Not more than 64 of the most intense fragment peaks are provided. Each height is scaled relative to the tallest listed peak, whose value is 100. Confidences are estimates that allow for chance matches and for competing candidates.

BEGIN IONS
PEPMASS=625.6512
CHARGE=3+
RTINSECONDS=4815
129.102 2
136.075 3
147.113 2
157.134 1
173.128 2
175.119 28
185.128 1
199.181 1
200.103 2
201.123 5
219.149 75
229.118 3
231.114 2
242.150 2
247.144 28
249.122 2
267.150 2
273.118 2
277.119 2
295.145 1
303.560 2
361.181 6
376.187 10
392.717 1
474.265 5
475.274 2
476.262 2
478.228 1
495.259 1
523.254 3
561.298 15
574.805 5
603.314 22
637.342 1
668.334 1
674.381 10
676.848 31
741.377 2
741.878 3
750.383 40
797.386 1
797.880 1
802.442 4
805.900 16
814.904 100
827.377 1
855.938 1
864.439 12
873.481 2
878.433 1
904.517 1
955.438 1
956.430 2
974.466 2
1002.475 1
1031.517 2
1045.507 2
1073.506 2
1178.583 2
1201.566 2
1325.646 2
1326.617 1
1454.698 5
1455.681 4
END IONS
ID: unassigned
Observed mass: 1873.932 Da

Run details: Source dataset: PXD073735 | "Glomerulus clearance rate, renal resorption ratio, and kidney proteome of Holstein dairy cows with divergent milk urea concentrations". Species of origin: Bos taurus. The sample: strain: German Holstein; material: kidney cortex and medulla; medium: total mixed ration, 15% crude protein. Digest: trypsin. MS instrument: Q Exactive HF.